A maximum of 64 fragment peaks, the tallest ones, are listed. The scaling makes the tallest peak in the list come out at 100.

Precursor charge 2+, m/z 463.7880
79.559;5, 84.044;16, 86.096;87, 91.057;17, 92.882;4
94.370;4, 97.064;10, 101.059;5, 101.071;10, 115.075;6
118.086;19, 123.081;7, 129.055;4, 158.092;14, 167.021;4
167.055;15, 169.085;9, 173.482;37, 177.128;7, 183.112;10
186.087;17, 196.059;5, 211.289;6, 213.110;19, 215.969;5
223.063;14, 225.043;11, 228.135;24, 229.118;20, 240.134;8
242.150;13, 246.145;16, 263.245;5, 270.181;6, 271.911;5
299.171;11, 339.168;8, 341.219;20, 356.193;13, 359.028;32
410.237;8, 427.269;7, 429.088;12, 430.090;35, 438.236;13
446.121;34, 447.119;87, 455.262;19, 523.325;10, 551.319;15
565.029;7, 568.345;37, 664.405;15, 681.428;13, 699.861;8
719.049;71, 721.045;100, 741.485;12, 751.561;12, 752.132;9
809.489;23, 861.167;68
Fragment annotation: Q-NH3 immonium (84.044); L/I immonium (86.096); Q immonium (101.071); y1 (118.086); a2 (158.092); b2 (186.087); y2-H2O (228.135); y2-NH3 (229.118); int ALG (242.150); y2 (246.145); int LGV (270.181); b3 (299.171); b4-NH3 (339.168); y3-H2O (341.219); b4 (356.193); a5 (427.269); b5-NH3 (438.236); b5 (455.262); b6-NH3 (551.319); b6 (568.345); b7-NH3 (664.405); b7 (681.428); y7 (741.485); b8 (809.489)
Best match: NALGVILQV
How sure: 99%
Molecular formula: C42H75N11O12 | Error: +1.9 ppm | Bonds covered: 7 of 8 | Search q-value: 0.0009 | From protein: Superkiller complex protein 2 (SKIC2, Q15477) | Species: Homo sapiens | Residues the ladder does not order: N1-A2

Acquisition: organism=Homo sapiens. Sample details: run type: fraction series; strain: SK-N-MC expressing HLA-A*02:01; material: cells; health: Ewing sarcoma; treatment: untreated; extract: HLA class I peptides (bb7.2 immunoprecipitation); fraction: 4. Keep in mind that nobody digested this sample with a protease before measuring it. The instrument was Orbitrap Fusion.